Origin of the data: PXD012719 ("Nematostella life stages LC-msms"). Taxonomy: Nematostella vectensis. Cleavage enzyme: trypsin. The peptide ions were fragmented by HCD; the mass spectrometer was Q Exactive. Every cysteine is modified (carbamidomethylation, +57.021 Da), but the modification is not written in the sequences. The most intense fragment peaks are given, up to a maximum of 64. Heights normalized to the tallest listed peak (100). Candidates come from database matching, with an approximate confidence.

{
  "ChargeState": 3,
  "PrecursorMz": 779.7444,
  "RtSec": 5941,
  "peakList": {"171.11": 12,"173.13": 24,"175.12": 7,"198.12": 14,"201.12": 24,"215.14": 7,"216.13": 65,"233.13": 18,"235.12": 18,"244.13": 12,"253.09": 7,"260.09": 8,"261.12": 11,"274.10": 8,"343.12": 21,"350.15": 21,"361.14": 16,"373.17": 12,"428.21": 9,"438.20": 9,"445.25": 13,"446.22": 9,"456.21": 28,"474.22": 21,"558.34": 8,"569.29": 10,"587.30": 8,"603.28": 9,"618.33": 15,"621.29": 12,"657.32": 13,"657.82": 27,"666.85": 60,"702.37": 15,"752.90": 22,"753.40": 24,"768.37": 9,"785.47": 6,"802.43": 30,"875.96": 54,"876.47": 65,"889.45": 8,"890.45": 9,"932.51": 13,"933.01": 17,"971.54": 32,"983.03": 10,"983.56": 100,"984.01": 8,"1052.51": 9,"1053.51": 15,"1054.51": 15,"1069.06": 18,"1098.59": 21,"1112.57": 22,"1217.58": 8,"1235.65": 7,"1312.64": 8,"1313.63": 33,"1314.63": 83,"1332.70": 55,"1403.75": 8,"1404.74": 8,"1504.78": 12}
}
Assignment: ISGDTIFVTAPHDPTGGIIGVNR
Chance of being right: 99%
Mods: none | Molecular formula: C103H165N29O33 | Calculated monoisotopic mass: 2336.2125 Da | Cleavages seen: 15 of 22 | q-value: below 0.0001 | From protein: Clathrin heavy chain (NEMVEDRAFT_v1g163153, A7RVC0) | Protein's organism: Nematostella vectensis | Precursor neutral mass: 2336.211 Da
Peaks accounted for:
- y10, 983.56
- y17(2+)+i, 876.47
- y13(2+), 666.85
- y13, 1332.70
- y17(2+), 875.96
- y16(2+), 802.43
- b5-18, 456.21
- b2, 201.12
- a2, 173.13
- y15(2+)+i, 753.40
- y22(2+), 1112.57
- y15(2+), 752.90
- b5, 474.22
- y11, 1098.59
- int. PHD, 350.15
- y21(2+), 1069.06
- int. PH, 235.12
- y18(2+)+i, 933.01
- int. SGDT, 361.14
- y12(2+), 618.33
- y14(2+), 702.37
- y4, 445.25
- y18(2+), 932.51
- b4, 373.17
- int. GI, 171.11
- y15, 1504.78
- y19(2+), 983.03
- b6-18, 569.29
- a5, 446.22
- b18(2+), 890.45
- y5, 558.34
- int. SGD, 260.09
- b6, 587.30
- int. GDT, 274.10
- y14, 1403.75
- y12, 1235.65
- y1, 175.12
- int. HD, 253.09
- int. TI, 215.14